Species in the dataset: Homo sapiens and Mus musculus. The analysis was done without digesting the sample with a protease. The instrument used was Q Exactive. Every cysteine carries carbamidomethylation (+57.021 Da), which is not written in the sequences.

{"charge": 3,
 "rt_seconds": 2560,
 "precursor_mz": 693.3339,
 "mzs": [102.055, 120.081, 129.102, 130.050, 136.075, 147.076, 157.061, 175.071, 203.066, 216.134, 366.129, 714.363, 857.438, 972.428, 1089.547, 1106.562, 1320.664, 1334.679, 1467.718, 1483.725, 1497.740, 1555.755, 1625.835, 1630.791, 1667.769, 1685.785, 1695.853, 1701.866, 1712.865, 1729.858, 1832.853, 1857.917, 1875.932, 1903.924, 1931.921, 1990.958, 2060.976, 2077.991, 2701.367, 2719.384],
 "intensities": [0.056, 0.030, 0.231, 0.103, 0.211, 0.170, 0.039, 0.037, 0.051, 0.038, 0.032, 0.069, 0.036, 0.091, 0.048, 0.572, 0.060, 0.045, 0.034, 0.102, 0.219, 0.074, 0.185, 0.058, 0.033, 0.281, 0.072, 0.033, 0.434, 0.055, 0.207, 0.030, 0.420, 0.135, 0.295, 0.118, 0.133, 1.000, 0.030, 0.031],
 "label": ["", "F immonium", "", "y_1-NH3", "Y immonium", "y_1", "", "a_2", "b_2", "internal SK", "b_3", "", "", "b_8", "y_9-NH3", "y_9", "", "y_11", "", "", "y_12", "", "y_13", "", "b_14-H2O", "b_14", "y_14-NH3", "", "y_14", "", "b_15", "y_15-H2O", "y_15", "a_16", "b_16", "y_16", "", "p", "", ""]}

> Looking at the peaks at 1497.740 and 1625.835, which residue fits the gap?
The step is 128.095; lysine (K) has residue mass 128.095 and matches it.

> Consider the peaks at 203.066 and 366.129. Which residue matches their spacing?
They sit 163.063 apart, and that matches tyrosine (Y) (residue mass 163.063).

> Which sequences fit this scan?
- SDYSKYLDSRRAQDFVQ (confidence 0.99)

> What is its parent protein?
Pro-glucagon (GCG, P01275, Homo sapiens), residues 60 to 76 (shared; other genes: 1).

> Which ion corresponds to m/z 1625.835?
m/z 1625.835 is due to y_13, that is, the last 13 residues (KYLDSRRAQDFVQ), charge 1+.